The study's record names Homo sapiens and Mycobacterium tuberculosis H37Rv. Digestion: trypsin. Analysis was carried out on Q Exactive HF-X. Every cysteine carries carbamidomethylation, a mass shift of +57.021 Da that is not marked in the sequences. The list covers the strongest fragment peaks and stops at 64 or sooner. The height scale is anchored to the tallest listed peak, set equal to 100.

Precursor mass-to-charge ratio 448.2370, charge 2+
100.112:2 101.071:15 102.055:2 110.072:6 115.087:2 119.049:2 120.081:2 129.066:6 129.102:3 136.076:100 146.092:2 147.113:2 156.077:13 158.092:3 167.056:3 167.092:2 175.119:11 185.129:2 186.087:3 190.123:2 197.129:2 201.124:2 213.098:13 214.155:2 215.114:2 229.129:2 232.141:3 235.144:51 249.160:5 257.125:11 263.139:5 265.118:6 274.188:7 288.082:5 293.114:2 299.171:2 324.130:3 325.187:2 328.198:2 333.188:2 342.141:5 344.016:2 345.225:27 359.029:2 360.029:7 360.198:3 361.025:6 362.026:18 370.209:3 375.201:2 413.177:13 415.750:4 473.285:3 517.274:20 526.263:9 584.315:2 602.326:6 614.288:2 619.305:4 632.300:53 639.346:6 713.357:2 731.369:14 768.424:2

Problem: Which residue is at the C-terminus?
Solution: The residue is histidine (H).

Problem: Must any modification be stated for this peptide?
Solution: No modifications to list.

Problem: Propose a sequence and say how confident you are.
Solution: AGQLIAEGH - 0.99

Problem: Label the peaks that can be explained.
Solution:
156.077 → y1
213.098 → y2
342.141 → y3
413.177 → y4
526.263 → y5
639.346 → y6
129.066 → b2
257.125 → b3
370.209 → b4
324.130 → y3-H2O
375.201 → y7-H2O^2
101.071 → a2
229.129 → a3
299.171 → internal-GQL
102.055 → Imm-E
110.072 → Imm-H

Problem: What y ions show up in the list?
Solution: y1, y2, y3, y4, y5 and y6.